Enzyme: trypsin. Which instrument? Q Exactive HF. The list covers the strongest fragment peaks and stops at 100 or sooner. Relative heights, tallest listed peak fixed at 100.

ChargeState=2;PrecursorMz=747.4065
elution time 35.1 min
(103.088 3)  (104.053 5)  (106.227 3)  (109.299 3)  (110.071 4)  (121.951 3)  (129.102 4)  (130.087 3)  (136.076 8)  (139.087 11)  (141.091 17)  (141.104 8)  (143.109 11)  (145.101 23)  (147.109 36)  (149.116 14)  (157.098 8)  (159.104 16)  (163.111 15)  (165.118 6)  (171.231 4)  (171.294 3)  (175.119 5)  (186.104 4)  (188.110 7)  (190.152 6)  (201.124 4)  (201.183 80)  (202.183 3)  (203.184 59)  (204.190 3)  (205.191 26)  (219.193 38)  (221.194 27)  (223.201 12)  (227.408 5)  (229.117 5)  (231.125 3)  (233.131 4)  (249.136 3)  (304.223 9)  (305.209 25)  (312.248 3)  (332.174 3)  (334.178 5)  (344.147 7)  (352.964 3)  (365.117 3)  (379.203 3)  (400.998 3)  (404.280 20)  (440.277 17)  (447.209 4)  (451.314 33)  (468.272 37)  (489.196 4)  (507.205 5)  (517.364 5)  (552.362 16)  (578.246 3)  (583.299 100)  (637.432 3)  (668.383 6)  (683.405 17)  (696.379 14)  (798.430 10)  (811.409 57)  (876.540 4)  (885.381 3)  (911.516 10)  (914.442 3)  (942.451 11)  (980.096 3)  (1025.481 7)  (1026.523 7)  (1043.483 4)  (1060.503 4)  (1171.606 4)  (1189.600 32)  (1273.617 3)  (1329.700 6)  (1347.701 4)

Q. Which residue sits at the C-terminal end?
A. It is lysine (K).

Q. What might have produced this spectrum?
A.
1. [+304.2054]-YDIDMTK[+304.2054] | 99%

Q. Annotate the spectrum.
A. 583.299 (b2), 811.409 (b4), 468.272 (b1), 451.314 (y1), 305.209 (intact tag), 440.277 (a1), 683.405 (y3), 552.362 (y2), 696.379 (b3), 942.451 (b5), 911.516 (y5), 798.430 (y4), 136.076 (Y immonium), 1026.523 (y6), 1025.481 (b6-H2O), 668.383 (a3), 104.053 (M immonium), 1043.483 (b6)

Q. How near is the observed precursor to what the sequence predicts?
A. Since the calculated m/z is 747.4101, the error works out to -4.8 ppm.

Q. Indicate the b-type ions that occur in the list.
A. b1, b2, b3, b4, b5 and b6.

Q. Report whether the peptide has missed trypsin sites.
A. None.